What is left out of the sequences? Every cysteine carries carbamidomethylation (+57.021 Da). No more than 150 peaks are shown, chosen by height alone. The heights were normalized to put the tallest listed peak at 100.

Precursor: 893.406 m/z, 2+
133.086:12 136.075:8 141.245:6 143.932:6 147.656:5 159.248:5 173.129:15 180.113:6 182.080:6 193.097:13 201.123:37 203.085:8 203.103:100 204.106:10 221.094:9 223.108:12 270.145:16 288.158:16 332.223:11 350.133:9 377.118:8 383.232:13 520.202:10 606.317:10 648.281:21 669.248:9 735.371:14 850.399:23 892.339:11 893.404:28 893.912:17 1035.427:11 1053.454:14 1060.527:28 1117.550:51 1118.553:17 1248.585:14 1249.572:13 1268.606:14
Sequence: GYESTMGPIDESKESR (0.99)
Modified residues: none; Elemental formula: C73H116N20O30S; Calculated mass: 1784.7887 Da; Intensity explained: 42%; Backbone bonds with an ion: 8 of 15; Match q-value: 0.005; Observed mass: 1784.797 Da; Order taken from the database: G1-Y2, S4-T5, P8-I9, S12-R16
Fragment ions: 136.075 is imm. Y; 193.097 is a2; 203.085 is b2-H2O; 221.094 is b2; 350.133 is b3; 520.202 is b5-H2O; 606.317 is y5; 669.248 is b6; 735.371 is y6; 850.399 is y7; 893.404 is prec 2+; 893.912 is prec 2+ isotope; 1060.527 is y9; 1117.550 is y10; 1118.553 is y10 isotope; 1248.585 is y11

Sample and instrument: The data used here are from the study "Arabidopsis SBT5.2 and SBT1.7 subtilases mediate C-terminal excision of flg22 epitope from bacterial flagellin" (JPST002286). Proteolysis was carried out with trypsin. Instrument: Q Exactive; fragmentation: HCD.